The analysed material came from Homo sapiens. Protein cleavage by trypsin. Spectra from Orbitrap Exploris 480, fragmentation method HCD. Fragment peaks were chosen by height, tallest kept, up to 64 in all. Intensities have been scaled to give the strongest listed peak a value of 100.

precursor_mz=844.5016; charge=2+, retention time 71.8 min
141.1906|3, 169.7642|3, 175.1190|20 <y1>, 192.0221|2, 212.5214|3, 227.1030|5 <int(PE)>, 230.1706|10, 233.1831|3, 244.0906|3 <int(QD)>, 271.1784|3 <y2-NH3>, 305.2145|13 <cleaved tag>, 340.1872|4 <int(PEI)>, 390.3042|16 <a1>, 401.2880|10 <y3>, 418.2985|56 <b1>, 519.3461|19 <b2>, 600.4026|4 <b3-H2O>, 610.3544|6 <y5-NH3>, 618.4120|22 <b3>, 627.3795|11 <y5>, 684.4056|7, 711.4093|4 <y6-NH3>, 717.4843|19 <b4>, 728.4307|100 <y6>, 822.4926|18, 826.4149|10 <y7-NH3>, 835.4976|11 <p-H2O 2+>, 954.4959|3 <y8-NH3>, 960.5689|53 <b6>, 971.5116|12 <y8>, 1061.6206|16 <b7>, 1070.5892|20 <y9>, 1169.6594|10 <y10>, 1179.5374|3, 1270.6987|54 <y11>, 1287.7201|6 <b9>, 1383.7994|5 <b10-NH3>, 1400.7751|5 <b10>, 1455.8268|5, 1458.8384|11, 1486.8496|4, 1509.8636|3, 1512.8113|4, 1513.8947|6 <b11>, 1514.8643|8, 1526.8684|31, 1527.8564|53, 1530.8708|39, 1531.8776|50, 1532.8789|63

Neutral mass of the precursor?
Neutral mass: 1686.989 Da; formula: (m/z − 1.00728) × 2.

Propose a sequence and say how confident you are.
1. [TMTpro]-ITVVQDTPEILR: 0.99

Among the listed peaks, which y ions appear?
y1, y3, y5, y6, y8, y9, y10 and y11.

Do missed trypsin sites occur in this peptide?
None present.